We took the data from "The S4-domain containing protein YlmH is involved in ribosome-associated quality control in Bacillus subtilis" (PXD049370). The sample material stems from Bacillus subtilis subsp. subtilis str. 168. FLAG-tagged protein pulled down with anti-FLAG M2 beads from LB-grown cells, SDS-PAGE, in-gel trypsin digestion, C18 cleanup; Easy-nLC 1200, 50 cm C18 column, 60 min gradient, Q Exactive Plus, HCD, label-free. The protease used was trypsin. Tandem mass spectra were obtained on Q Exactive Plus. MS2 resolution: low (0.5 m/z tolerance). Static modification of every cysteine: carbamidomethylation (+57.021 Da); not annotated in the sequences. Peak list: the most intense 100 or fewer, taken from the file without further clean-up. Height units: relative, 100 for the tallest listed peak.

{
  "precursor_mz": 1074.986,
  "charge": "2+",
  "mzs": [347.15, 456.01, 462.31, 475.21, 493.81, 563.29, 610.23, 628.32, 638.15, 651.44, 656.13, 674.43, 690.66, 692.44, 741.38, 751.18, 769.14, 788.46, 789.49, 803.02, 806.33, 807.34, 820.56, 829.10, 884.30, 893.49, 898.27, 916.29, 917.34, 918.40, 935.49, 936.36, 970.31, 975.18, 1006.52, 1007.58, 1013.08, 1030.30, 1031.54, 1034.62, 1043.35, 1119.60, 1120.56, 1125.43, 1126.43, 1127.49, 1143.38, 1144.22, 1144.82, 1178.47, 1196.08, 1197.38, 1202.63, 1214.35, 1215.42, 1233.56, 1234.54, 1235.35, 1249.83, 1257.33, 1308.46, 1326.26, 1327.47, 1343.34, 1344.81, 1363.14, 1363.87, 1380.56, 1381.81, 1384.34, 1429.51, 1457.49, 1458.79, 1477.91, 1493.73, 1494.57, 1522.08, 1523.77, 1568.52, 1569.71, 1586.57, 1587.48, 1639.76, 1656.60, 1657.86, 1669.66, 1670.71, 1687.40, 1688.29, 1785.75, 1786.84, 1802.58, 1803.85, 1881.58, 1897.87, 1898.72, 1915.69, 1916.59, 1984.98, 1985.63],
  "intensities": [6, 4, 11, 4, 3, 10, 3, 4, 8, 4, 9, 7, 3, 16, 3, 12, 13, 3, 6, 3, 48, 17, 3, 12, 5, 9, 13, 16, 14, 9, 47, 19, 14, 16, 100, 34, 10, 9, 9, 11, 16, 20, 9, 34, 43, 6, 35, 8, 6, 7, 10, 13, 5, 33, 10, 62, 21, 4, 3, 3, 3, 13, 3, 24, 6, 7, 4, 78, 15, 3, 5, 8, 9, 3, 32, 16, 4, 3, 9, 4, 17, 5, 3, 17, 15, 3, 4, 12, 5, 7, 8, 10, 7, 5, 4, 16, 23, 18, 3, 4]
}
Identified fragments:
| m/z | ion |
|---|---|
| 347.15 | y3 +LSK |
| 462.31 | y4 +D |
| 563.29 | y5 +T |
| 692.44 | y6 +E |
| 806.33 | y7 +N |
| 935.49 | y8 +E |
| 1006.52 | y9 +A |
| 1119.60 | y10 +L |
| 1233.56 | y11 +N |
| 1380.56 | y12 +M(ox) |
| 690.66 | y12^2 |
| 1493.73 | y13 +I |
| 1656.60 | y14 +Y |
| 829.10 | y14^2 |
| 893.49 | y15^2 +E |
| 975.18 | y16^2 +Y |
| 656.13 | b5 |
| 769.14 | b6 +I |
| 916.29 | b7 +M(ox) |
| 1030.30 | b8 +N |
| 1143.38 | b9 +L |
| 1214.35 | b10 +A |
| 1343.34 | b11 +E |
| 1457.49 | b12 +N |
| 1586.57 | b13 +E |
| 1687.40 | b14 +T |
| 1802.58 | b15 +D |
| 1915.69 | b16 +L |
| 788.46 | y7-H2O |
| 1639.76 | y14-NH3 |
| 475.21 | b4-H2O |
| 638.15 | b5-H2O |
| 751.18 | b6-H2O |
| 898.27 | b7-H2O |
| 1125.43 | b9-H2O |
| 1126.43 | b9-NH3 |
| 1197.38 | b10-NH3 |
| 1568.52 | b13-H2O |
| 1669.66 | b14-H2O |
| 1670.71 | b14-NH3 |
| 1897.87 | b16-H2O |
| 1898.72 | b16-NH3 |
| 1984.98 | b17-H2O |
| 1985.63 | b17-NH3 |
| 628.32 | a5 |
| 741.38 | a6 |
| 1429.51 | a12 |
| 807.34 | y7 iso1 |
| 936.36 | y8 iso1 |
| 1007.58 | y9 iso1 |
| 1120.56 | y10 iso1 |
| 1127.49 | b9-NH3 iso1 |
| 1144.22 | b9 iso1 |
| 1215.42 | b10 iso1 |
| 1234.54 | y11 iso1 |
| 1494.57 | y13 iso1 |
| 1587.48 | b13 iso1 |
| 1688.29 | b14 iso1 |
| 1916.59 | b16 iso1 |
Possible sequences: {"EAYEYIM(ox)NLAENETDLSK": 0.99}
Modifications: oxidation on M7 | Formula: C92H141N21O36S | Explained intensity: 79% | Measured neutral mass: 2147.957 Da | Stretches of unproven order: E1-A2, S17-K18